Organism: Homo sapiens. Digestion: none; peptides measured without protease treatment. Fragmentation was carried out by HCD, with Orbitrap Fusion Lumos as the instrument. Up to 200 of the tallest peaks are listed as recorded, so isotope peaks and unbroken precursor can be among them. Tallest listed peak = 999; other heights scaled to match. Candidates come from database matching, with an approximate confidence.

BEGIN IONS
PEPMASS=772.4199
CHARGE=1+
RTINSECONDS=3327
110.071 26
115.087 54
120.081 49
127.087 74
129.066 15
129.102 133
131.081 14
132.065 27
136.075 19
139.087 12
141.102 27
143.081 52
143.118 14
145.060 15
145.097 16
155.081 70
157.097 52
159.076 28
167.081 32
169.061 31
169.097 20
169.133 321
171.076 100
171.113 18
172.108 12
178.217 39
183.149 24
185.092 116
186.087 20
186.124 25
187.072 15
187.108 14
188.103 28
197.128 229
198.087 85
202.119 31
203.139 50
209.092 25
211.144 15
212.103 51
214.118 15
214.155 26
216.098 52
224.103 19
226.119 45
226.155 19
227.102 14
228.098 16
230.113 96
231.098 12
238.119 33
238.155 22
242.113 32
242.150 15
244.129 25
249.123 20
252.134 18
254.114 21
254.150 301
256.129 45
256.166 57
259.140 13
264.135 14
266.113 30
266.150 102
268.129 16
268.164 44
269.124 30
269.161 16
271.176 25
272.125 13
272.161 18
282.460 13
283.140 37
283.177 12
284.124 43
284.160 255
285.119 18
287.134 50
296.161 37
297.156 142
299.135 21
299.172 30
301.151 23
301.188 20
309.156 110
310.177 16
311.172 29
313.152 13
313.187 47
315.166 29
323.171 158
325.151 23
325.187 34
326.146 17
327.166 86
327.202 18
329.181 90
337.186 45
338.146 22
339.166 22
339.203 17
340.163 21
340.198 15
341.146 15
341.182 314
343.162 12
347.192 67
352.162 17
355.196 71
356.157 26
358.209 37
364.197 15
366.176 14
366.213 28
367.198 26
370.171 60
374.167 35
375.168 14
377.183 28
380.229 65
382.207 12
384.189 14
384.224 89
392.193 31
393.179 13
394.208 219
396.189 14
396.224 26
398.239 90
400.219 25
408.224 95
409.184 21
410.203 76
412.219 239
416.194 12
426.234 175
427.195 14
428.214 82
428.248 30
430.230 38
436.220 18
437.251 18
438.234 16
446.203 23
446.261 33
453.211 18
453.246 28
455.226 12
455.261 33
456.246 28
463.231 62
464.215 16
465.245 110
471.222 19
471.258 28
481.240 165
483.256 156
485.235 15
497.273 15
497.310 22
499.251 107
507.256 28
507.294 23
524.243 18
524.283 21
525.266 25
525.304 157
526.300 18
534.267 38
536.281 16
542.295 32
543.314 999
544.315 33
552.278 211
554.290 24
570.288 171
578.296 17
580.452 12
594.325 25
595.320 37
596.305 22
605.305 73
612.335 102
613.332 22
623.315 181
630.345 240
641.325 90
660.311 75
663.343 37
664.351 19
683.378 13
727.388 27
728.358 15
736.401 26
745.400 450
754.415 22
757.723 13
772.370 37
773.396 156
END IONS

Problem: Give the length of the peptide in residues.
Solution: Residues: 9.

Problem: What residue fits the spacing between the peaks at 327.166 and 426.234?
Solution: The match is valine (V): gap 99.068, residue mass 99.068.

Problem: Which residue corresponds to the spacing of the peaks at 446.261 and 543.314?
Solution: Difference 97.053, in line with proline (P) (residue mass 97.053).

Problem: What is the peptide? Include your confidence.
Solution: AASPVGSAL
Assignment confidence: 0.99

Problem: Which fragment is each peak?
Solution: 115.087 = a2 | 143.081 = b2 | 198.087 = int(GSA-H2O) | 202.119 = a3 | 203.139 = y2 | 216.098 = int(GSA) | 226.119 = int(VGS-H2O) | 230.113 = b3 | 238.119 = int(ASP-H2O) | 244.129 = int(VGS) | 254.150 = int(PVG) | 256.129 = int(ASP) | 266.150 = int(SPV-H2O) | 272.161 = y3-H2O | 284.160 = int(SPV) | 299.172 = a4 | 309.156 = b4-H2O | 315.166 = int(VGSA) | 327.166 = b4 | 329.181 = y4-H2O | 341.182 = int(SPVG) | 347.192 = y4 | 355.196 = int(ASPV) | 398.239 = a5 | 408.224 = b5-H2O | 412.219 = int(PVGSA) | 426.234 = b5 | 428.248 = y5-H2O | 446.261 = y5 | 455.261 = a6 | 465.245 = b6-H2O | 483.256 = b6 | 525.304 = y6-H2O | 542.295 = a7 | 543.314 = y6 | 544.315 = y6 iso1 | 552.278 = b7-H2O | 570.288 = b7 | 612.335 = y7-H2O | 613.332 = a8 | 623.315 = b8-H2O | 630.345 = y7 | 641.325 = b8 | 683.378 = y8-H2O | 754.415 = precursor-H2O

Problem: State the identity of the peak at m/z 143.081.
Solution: It is b2 at m/z 143.081: the first 2 residues (AA), charge 1+.